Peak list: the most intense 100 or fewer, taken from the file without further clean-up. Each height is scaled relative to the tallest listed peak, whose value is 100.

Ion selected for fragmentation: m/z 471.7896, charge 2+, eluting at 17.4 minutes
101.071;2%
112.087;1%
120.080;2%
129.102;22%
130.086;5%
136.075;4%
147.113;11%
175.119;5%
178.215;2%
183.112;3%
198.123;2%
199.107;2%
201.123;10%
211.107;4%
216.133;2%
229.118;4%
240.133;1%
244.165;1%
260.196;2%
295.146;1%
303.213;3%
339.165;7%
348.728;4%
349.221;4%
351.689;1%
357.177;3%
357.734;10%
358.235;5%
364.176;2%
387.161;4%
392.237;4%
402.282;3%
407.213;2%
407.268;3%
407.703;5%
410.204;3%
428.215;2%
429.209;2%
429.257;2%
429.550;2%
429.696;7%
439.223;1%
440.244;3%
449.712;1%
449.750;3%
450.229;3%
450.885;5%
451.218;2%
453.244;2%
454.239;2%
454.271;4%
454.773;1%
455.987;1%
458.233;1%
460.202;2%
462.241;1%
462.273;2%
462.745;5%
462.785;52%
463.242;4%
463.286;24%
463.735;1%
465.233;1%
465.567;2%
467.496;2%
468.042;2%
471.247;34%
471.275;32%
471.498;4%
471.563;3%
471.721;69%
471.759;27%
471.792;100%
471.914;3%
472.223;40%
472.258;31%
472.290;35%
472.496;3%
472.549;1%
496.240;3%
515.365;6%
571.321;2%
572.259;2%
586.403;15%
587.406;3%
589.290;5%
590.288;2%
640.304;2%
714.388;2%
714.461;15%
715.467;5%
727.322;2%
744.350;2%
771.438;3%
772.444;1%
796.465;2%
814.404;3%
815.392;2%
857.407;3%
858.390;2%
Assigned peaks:
* 147.113 = y1+ +K
* 303.213 = y2+ +R
* 402.282 = y3+ +V
* 515.365 = y4+ +L
* 586.403 = y5+ +A
* 714.461 = y6+ +Q
* 357.734 = y6++
* 407.268 = y7++ +V
* 229.118 = b2+ +EV
* 357.177 = b3+ +Q
* 428.215 = b4+ +A
* 796.465 = b7+ +LVR
* 129.102 = y1-H2O+
* 130.086 = y1-NH3+
* 349.221 = y6-NH3++
* 211.107 = b2-H2O+
* 339.165 = b3-H2O+
* 410.204 = b4-H2O+
* 201.123 = a2+
* 462.785 = precursor-H2O++
* 471.792 = precursor++
* 101.071 = imm(Q)
* 112.087 = imm(R-NH3)
* 358.235 = y6++ iso1
* 463.286 = precursor-H2O++ iso1
* 587.406 = y5+ iso1
* 715.467 = y6+ iso1
Plausible peptides:
#1 EVQALVRK: 99%
Mods: none
Formula: C41H75N13O12
Calculated mass: 941.5658 Da
Precursor mass error: -1.2 ppm
Intensity explained: 43%
Backbone bonds with an ion: 7 of 7
Measured neutral mass: 941.565 Da
Stretches of unproven order: none

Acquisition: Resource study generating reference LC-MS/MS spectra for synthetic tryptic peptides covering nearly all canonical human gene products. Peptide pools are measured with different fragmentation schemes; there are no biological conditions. Recorded for this sample: run type: standard. Spectra were acquired by HCD fragmentation. Sample: chemically synthesised peptides.